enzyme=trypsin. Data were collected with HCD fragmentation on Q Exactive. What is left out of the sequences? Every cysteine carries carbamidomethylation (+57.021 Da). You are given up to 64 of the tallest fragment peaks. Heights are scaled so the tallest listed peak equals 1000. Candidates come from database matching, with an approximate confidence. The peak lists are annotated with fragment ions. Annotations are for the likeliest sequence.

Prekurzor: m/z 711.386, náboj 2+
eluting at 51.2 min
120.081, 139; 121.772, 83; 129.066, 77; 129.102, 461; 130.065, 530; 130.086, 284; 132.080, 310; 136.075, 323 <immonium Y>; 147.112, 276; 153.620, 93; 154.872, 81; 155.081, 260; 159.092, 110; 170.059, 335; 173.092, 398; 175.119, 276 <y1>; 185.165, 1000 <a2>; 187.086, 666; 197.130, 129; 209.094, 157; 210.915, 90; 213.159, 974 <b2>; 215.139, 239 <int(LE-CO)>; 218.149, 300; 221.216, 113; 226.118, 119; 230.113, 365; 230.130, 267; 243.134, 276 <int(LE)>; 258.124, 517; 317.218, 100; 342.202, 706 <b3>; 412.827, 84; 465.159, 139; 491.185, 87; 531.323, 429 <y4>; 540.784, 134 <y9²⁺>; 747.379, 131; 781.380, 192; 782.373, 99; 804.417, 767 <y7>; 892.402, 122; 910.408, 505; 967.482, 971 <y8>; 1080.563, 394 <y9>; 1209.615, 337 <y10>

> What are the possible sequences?
1. VLEIYGTDKVER [very strong]